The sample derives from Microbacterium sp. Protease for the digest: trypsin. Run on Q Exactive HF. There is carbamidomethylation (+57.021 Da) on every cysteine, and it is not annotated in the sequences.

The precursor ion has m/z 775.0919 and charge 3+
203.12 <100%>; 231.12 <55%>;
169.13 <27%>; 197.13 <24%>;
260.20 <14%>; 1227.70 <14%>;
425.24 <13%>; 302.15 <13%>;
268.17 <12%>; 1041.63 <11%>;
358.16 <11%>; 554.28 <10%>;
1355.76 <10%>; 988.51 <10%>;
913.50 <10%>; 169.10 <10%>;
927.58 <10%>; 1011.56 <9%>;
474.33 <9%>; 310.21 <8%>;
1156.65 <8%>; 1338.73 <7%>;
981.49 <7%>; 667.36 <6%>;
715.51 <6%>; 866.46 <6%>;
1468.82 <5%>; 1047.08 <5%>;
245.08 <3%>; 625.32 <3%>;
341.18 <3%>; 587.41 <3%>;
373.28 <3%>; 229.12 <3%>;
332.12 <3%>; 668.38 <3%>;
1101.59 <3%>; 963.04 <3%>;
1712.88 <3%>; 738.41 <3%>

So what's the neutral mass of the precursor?
From (m/z − 1.00728) × 3 we get 2322.254 Da.

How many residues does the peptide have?
Residue count: 21.

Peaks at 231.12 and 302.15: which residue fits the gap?
The match is alanine (A): gap 71.03, residue mass 71.04.

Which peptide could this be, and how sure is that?
MVAPVLDEIQADNPDKITILK [0.99]

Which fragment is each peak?
169.10 int. AP, 169.13 int. PV-CO, 197.13 int. PV, 203.12 a2, 229.12 int. LD, 231.12 b2, 245.08 int. DE, 260.20 y2, 268.17 int. VAP, 302.15 b3, 310.21 int. PVL, 341.18 int. PDK, 358.16 int. LDE, 373.28 y3, 425.24 int. PVLD, 474.33 y4, 554.28 int. PVLDE, 587.41 y5, 667.36 int. PVLDEI, 715.51 y6, 913.50 y16 2+, 927.58 y8, 963.04 y17 2+, 1011.56 y18 2+, 1041.63 y9, 1047.08 y19 2+, 1156.65 y10, 1227.70 y11, 1338.73 y12-NH3, 1355.76 y12, 1468.82 y13

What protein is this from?
Thioredoxin (trxA, A0ACD4B5X6, Microbacterium maritypicum), residues 36 to 56.

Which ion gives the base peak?
That's a2 at m/z 203.12, in other words the first 2 residues (MV), charge 1+, minus CO.

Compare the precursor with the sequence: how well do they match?
theoretical_mz=775.0908; error=+1.5 ppm.

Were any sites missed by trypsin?
Yes, 1: after K16.